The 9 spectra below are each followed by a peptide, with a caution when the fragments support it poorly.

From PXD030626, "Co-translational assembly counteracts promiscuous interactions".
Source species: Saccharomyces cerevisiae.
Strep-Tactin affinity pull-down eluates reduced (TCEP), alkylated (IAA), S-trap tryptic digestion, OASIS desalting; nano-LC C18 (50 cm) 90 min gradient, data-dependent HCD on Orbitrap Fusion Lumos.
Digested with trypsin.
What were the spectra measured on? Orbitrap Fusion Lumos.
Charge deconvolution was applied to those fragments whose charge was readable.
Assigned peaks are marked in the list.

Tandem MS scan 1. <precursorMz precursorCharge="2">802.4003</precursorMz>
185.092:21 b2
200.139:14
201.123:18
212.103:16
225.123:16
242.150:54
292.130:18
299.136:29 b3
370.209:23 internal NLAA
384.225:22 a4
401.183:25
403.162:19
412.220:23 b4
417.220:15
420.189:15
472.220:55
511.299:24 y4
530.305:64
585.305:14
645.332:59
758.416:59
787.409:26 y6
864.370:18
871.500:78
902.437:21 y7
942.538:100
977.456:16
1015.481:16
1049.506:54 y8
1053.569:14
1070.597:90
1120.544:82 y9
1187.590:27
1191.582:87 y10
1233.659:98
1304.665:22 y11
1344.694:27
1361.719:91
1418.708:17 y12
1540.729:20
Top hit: SPNLAAFDFEHNIK at M+1
Match probability: 99%
Calculated mass: 1601.7838 Da; Intensity explained: 30%; Protein match: Nucleolar complex protein 2 (NOC2, P39744); Species: Saccharomyces cerevisiae

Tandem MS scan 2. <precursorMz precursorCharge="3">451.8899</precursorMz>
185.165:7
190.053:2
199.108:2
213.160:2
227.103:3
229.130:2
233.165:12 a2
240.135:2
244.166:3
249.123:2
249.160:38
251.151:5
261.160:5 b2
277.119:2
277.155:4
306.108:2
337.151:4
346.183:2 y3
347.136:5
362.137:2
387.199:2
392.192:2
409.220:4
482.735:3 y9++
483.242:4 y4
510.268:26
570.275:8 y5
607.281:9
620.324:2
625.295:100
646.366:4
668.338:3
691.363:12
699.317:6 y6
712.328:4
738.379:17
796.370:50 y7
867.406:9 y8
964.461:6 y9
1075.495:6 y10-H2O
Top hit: IFEPAPESHNGR
Match probability: 99%
Calculated mass: 1352.6473 Da; Precursor error: +0.4 ppm; Intensity explained: 29%; Protein match: Pre-mRNA-splicing factor ATP-dependent RNA helicase PRP43 (PRP43, P53131); Species: Saccharomyces cerevisiae

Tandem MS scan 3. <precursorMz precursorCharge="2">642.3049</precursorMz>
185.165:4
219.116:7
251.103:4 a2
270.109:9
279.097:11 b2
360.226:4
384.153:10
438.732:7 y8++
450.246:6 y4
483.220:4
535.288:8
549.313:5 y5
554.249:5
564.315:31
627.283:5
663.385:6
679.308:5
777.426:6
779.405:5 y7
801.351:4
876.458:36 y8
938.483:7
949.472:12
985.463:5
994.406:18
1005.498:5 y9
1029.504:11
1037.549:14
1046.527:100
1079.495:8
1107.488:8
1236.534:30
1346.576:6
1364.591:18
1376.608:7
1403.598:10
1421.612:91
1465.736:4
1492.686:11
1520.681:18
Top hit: YDEPTEVFAGR
Match probability: 80%

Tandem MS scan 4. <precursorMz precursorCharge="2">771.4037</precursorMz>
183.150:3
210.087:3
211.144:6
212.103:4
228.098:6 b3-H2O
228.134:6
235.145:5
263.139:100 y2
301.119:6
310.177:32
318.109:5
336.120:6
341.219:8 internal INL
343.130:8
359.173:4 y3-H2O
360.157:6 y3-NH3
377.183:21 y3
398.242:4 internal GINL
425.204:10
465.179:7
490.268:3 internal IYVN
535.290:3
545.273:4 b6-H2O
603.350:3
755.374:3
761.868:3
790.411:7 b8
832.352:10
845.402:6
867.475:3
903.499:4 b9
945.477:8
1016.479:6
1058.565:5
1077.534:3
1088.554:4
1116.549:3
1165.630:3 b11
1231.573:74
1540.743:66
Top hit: GSTFGINLIYVNPF
Match probability: 90%
Calculated mass: 1540.7926 Da; Precursor error: +0.2 ppm; Intensity explained: 36%; Protein match: Fatty acid synthase subunit beta (FAS1, P07149); Species: Saccharomyces cerevisiae; Termini: one end was not made by the enzyme

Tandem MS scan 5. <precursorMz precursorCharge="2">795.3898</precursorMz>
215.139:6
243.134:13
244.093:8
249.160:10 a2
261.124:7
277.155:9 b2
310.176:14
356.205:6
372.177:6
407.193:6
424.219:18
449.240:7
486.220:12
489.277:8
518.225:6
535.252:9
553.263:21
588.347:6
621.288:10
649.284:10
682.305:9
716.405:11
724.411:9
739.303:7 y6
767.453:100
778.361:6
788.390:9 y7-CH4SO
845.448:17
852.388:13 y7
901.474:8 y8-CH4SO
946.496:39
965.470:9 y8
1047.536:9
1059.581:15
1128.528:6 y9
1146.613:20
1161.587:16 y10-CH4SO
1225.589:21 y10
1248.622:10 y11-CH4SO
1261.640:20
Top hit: IYSPYIIM[Oxidation]NSTDR at M+1
Match probability: 90%
Calculated mass: 1587.7603 Da; Intensity explained: 21%; Protein match: Intermembrane lipid transfer protein VPS13 (VPS13, Q07878); Species: Saccharomyces cerevisiae

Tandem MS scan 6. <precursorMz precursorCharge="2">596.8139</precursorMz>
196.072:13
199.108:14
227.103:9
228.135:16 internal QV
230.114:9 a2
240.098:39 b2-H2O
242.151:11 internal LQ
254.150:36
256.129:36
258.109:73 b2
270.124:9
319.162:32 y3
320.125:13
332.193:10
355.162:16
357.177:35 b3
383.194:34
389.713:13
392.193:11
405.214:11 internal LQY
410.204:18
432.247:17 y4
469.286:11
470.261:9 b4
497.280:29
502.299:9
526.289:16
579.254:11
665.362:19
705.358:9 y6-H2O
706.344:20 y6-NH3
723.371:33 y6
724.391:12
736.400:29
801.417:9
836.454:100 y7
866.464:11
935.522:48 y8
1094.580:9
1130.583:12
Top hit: [Formyl]-TQVLQYLGDK
Match probability: 90%
Calculated mass: 1191.6136 Da; Precursor error: -0.3 ppm; Intensity explained: 53%; Protein match: DNA-directed RNA polymerase I subunit RPA135 (RPA135, P22138); Species: Saccharomyces cerevisiae

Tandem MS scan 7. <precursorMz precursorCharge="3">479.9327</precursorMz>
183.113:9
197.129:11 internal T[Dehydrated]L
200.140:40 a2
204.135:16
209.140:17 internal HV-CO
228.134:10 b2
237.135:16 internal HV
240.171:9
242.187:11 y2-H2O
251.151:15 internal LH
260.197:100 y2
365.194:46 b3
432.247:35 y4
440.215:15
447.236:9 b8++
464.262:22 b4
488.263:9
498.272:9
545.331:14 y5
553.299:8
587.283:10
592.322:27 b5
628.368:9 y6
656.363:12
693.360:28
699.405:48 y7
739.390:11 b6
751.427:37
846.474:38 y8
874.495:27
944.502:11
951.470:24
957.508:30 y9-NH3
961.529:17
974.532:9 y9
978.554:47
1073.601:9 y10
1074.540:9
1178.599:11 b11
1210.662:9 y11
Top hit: NLHVQFAT[Dehydrated]LGDLK
Match probability: 90%
Calculated mass: 1436.7776 Da; Precursor error: -0.9 ppm; Intensity explained: 65%; Protein match: Coatomer subunit beta (SEC26, P41810); Species: Saccharomyces cerevisiae

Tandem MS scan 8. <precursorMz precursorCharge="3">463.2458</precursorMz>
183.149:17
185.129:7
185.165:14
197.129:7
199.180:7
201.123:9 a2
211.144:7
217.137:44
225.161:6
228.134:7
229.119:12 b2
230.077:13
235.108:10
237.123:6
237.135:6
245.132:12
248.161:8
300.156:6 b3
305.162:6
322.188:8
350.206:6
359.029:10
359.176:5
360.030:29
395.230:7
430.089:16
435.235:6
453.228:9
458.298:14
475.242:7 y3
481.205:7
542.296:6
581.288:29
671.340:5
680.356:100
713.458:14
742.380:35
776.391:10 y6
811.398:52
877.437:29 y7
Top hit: LDAPITAMVYHR at M+1
Match probability: 75%

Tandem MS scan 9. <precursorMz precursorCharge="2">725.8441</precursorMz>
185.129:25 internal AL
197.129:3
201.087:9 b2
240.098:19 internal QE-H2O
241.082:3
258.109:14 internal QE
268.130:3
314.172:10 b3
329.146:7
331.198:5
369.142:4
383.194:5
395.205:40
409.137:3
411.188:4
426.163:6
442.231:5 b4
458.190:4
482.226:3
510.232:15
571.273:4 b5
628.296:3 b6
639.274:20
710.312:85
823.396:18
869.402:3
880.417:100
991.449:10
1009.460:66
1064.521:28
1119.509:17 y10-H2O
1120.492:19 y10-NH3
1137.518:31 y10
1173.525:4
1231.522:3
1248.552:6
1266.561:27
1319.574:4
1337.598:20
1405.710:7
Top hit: EALQEGGM[Oxidation]KTQSR
Match probability: 55%